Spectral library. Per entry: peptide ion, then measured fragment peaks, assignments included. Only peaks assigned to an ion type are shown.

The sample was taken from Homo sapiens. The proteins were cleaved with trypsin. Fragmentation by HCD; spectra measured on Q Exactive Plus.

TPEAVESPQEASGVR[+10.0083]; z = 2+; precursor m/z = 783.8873
171.113 24 a2
185.128 11 y1
199.108 34 b2
201.087 6 EA internal
227.103 17 PE internal
298.140 28 PEA internal
300.157 5 a3
310.141 13 b3-H2O
328.151 33 b3
371.195 9 a4
381.176 11 b4-H2O
397.209 8 PEAV internal
399.188 51 b4
427.227 5 y8^2+
428.251 6 y4
470.261 15 a5
480.247 10 b5-H2O
498.256 19 b5
499.285 12 y5
526.255 5 y10-H2O^2+
627.302 10 b6
628.326 6 y6
714.338 5 b7
733.361 11 y14^2+
756.393 5 y7
774.888 6 prec-H2O^2+
853.441 67 y8
940.473 70 y9
1051.517 14 y10-H2O
1069.516 100 y10
1168.587 57 y11
1239.620 38 y12
1368.664 26 y13
Confidence: 0.99

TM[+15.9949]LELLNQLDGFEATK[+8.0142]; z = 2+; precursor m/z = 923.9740
155.127 7 y1
185.092 11 b2-CH4SO
243.135 13 LE internal
249.091 100 b2
256.175 12 y2
261.127 8 M[+15.9949]L internal
298.176 8 b3-CH4SO
327.212 16 y3
344.164 6 b3-H2O
362.175 42 b3
390.170 9 M[+15.9949]LE internal
427.219 7 b4-CH4SO
456.256 15 y4
463.223 8 a4
473.207 13 b4-H2O
491.217 44 b4
540.301 6 b5-CH4SO
576.310 7 a5
586.291 10 b5-H2O
604.302 19 b5
660.345 44 y6
717.384 5 b6
775.372 27 y7
888.456 29 y8
999.492 10 y9-NH3
1016.516 16 y9
1113.535 10 y10-NH3
1130.558 68 y10
1243.643 53 y11
1356.728 35 y12
1485.771 23 y13
1598.857 25 y14
Confidence: 0.99